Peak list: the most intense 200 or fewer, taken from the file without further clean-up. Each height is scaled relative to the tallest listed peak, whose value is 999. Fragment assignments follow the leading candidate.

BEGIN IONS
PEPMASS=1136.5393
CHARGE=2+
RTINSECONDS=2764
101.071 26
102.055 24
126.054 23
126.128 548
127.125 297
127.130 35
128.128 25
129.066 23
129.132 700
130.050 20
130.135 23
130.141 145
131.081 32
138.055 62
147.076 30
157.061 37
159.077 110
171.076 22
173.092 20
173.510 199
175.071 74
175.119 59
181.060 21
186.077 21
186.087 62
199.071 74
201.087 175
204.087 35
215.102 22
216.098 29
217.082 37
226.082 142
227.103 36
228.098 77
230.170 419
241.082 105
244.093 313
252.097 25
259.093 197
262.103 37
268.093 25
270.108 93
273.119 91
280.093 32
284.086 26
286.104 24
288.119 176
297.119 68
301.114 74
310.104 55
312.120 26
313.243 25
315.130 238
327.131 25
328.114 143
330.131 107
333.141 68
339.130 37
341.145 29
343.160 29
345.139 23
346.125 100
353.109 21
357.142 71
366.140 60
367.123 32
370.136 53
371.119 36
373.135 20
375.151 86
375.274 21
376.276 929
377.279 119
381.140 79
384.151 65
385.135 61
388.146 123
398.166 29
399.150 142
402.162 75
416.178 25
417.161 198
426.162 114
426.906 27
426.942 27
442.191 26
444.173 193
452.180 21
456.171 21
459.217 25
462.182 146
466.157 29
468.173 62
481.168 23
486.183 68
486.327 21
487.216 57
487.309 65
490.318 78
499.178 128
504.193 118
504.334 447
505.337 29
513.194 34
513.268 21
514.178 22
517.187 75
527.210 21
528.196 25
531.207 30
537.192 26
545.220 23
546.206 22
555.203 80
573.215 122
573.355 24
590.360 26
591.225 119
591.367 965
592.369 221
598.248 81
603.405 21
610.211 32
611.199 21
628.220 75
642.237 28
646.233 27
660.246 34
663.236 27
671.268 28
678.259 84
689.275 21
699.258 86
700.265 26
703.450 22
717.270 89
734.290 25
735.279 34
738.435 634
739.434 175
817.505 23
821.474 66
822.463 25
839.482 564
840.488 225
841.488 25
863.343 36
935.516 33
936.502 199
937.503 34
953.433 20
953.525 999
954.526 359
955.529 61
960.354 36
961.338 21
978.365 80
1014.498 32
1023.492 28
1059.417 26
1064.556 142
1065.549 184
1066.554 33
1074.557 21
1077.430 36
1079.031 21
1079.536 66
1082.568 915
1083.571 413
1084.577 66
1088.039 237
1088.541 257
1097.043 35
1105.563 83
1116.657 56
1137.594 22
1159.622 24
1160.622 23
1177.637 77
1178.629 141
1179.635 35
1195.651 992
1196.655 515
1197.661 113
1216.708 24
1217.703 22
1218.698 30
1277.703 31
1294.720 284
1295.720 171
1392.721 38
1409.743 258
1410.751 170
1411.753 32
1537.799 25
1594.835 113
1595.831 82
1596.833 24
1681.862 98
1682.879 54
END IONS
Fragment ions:
imm. Q	101.071
imm. E	102.055
reporter	126.128
reporter	127.125
reporter	127.130
reporter	128.128
reporter	129.132
reporter	130.135
reporter	130.141
int(SA-CO)	131.081
a2	147.076
b2-H2O	157.061
int(SA)	159.077
int(AE-CO)	173.092
b2	175.071
int(GQ)	186.087
int(ES-H2O)	199.071
int(AE)	201.087
int(DV)	215.102
int(NT)	216.098
int(ES)	217.082
cleaved tag	230.170
int(EE-H2O)	241.082
b3-H2O	244.093
int(EE)	259.093
b3	262.103
int(SAE-H2O)	270.108
int(SGQ)	273.119
int(SAE)	288.119
int(GQD)	301.114
int(AEE-H2O)	312.120
b4-H2O	315.130
int(ENT-H2O)	327.131
int(EES-H2O)	328.114
int(AEE)	330.131
b4	333.141
int(QDV)	343.160
int(ENT)	345.139
int(EES)	346.125
int(SSAE)	375.151
y1	376.276
y1 isotope	377.279
int(SGQD)	388.146
int(ESGQ)	402.162
int(SAEE)	417.161
b5-H2O	444.173
b5	462.182
y2-H2O	486.327
y2-NH3	487.309
y2	504.334
y2 isotope	505.337
b6-H2O	573.215
y3-H2O	573.355
b6	591.225
y3	591.367
y3 isotope	592.369
b7-H2O	660.246
b7	678.259
b8-H2O	717.270
b8	735.279
y4	738.435
y4 isotope	739.434
y5-H2O	821.474
y5-NH3	822.463
y5	839.482
y5 isotope	840.488
y5 2nd isotope	841.488
b9	863.343
y6-H2O	935.516
y6-NH3	936.502
y6-NH3 isotope	937.503
y6	953.525
y6 isotope	954.526
y6 2nd isotope	955.529
b10-H2O	960.354
b10-NH3	961.338
b10	978.365
b11-H2O	1059.417
y7-H2O	1064.556
y7-NH3	1065.549
y7-NH3 isotope	1066.554
b11	1077.430
y7	1082.568
y7 isotope	1083.571
y7 2nd isotope	1084.577
y8-H2O	1177.637
y8-NH3	1178.629
y8-NH3 isotope	1179.635
y8	1195.651
y8 isotope	1196.655
y8 2nd isotope	1197.661
y9-NH3	1277.703
y9	1294.720
y9 isotope	1295.720
y10-NH3	1392.721
y10	1409.743
y10 isotope	1410.751
y10 2nd isotope	1411.753
y11	1537.799
y12	1594.835
y12 isotope	1595.831
y12 2nd isotope	1596.833
y13	1681.862
y13 isotope	1682.879
Potential peptides:
1. SSSAEESGQDVLENTFSQK[TMT6plex] (99%)
Modified residues: a TMT 6/10/11-plex tag on K19
Chemical formula: C91[13C]4H151N24[15N]O39
Calculated mass: 2271.0706 Da
Cleavages seen: 17 of 18
From protein: Golgin subfamily B member 1 (GOLGB1, Q14789)
Residues: 537-555
Species: Homo sapiens
Measured neutral mass: 2271.064 Da

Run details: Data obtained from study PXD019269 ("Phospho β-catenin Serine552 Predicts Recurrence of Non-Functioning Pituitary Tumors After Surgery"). The sample material stems from Homo sapiens. Conditions of this sample: material: pituitary tumour tissue; clinical group: non-functioning pituitary tumour; extract: TiO2 phosphopeptide enrichment; tmt channels: non-invasive/non-recurrent (126), invasive (127, 129), recurrent (130); fraction: bRPLC fraction 6. The proteins had been digested by trypsin. Peptides were fragmented with HCD and the spectra were recorded on LTQ Orbitrap.